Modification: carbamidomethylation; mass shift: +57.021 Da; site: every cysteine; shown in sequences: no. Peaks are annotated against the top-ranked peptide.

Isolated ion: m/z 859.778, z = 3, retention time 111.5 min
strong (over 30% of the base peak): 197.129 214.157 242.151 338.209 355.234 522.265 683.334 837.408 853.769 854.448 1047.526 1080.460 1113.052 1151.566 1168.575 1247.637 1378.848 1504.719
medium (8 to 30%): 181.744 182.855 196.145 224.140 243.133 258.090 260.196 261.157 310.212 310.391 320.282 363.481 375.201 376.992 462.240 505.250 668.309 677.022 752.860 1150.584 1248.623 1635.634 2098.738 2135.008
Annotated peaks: y2 +NK at 261.157; y3 +N at 375.201; y4 +F at 522.265; y7 +SEV at 837.408; y10 +EAI at 1150.584; y11 +P at 1247.637; y13 +PC at 1504.719; y13^2 at 752.860; y18^2 at 1047.526; y20^2 +LE at 1168.575; b2 +QL at 242.151; b3 +L at 355.234; y4-NH3 at 505.250; b2-H2O at 224.140; b3-NH3 at 338.209; a2 at 214.157; prec-H2O^3 at 853.769; internal LE at 243.133; internal PC at 258.090; internal SFQV at 462.240; internal PCPEAI at 668.309
Best hit: QLLESFQVKPCPEAISEVFNNK
Probability correct: 90%
Modifications: only the fixed ones
Explained intensity: 60%
Protein: CD9 antigen (Cd9, P40240)
Location: 169-190
Organism: Mus musculus
Stretches of unproven order: Q1-L2, S5-K9, P10-C11, E13-I15, S16-V18, N21-K22

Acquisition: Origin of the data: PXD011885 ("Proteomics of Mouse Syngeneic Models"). Derived from Mus musculus. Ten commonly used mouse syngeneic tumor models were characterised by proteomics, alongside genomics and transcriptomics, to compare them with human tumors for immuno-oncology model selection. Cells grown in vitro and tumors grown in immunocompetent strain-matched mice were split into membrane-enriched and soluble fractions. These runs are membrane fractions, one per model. Recorded for this sample: strain: RENCA; tumor type: renal cancer; extract: membrane-enriched fraction. Digested with trypsin. Run on Q Exactive, fragmented with HCD.